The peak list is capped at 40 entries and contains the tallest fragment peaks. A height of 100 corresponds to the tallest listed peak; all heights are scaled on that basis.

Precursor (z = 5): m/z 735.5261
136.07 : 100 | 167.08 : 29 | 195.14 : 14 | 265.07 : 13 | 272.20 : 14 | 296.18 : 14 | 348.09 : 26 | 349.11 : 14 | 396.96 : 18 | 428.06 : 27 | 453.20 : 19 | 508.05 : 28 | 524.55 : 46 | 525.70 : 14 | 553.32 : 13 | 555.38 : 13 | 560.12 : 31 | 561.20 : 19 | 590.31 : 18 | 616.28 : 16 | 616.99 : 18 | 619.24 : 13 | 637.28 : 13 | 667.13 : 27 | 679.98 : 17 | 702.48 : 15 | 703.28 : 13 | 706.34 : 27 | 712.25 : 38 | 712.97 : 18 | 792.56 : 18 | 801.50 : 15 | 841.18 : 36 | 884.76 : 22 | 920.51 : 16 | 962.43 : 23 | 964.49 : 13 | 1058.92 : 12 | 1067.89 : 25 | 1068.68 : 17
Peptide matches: none found

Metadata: Species of origin: Mus musculus. Mass spectrometer: Orbitrap Fusion Lumos. Fragments were measured at unit resolution, so match them within 0.5 m/z.